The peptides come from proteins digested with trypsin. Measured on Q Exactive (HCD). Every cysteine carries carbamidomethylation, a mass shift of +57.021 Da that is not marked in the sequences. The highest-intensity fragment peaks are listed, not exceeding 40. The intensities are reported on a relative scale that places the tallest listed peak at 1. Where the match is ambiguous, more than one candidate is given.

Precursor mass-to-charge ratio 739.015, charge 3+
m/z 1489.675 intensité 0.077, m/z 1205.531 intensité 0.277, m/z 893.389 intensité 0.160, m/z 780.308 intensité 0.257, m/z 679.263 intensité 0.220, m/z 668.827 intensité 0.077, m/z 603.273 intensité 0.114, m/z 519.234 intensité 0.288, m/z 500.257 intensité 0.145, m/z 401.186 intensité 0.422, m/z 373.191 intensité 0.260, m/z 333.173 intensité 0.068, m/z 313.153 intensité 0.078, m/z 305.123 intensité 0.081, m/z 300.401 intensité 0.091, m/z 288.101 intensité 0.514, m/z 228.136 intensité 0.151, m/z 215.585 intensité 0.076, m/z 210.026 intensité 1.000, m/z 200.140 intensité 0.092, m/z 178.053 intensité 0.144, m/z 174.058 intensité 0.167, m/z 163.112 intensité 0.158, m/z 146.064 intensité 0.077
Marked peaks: 288.101 -> b2 | 401.186 -> b3 | 519.234 -> y4 | 1205.531 -> y10 | 373.191 -> a3 | 780.308 -> y6 | 679.263 -> y5 | 174.058 -> b1 | 893.389 -> y7 | 228.136 -> internal NI | 500.257 -> b4 | 603.273 -> y10^2 | 200.140 -> internal NI-28 | 146.064 -> a1
Potential peptides: {"[Acetyl]-MNIVQVGPEPSQITCPSCR": "99%"}
PTMs: acetylation on the N-terminus
Theoretical neutral mass: 2214.0231 Da
Cleavages seen: 9 of 18
Neutral mass: 2214.023 Da